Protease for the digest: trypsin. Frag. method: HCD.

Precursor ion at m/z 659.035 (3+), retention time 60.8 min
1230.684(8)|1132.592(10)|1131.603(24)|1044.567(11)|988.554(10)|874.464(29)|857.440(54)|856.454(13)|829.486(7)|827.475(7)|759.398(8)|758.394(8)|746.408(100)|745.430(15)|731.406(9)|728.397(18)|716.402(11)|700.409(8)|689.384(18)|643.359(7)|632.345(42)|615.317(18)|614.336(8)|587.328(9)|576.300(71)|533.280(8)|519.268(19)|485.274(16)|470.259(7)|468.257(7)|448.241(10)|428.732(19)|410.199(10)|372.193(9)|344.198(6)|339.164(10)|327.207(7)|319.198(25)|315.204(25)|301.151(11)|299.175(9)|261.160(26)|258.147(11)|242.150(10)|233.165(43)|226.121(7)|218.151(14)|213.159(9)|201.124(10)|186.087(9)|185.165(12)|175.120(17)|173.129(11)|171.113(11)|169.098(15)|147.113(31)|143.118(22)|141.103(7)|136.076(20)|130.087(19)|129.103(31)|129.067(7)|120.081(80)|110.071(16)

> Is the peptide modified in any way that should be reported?
No modification to report.

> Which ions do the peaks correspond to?
147.113 is y1, 218.151 is y2, 319.198 is y3, 448.241 is y4, 576.300 is y6, 689.384 is y7, 746.408 is y8, 874.464 is y9, 1044.567 is y11, 1131.603 is y12, 261.160 is b2, 632.345 is b6, 745.430 is b7, 988.554 is b10, 129.103 is y1-H2O, 130.087 is y1-NH3, 201.124 is y2-NH3, 856.454 is y9-H2O, 857.440 is y9-NH3, 428.732 is y9-H2O²⁺, 485.274 is y10-H2O²⁺, 614.336 is b6-H2O, 615.317 is b6-NH3, 728.397 is b7-NH3, 827.475 is b8-NH3, 233.165 is a2, 129.067 is internal GA, 143.118 is internal GI-CO, 171.113 is internal GI, 185.165 is internal VL-CO, 186.087 is internal QG, 213.159 is internal VL, 242.150 is internal IQ, 258.147 is internal SGI, 301.151 is internal SNV, 120.081 is immonium F

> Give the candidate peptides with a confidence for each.
LFASNVLVSGIQGLGAETAK
Confidence in the match: high, 99%

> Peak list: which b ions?
b2, b6, b7 and b10.

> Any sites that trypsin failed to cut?
There are none.

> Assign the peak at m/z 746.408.
The identity of the m/z 746.408 peak is y8: the last 8 residues (GLGAETAK), charge 1+.

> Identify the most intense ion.
m/z 746.408 = y8; the last 8 residues (GLGAETAK), charge 1+.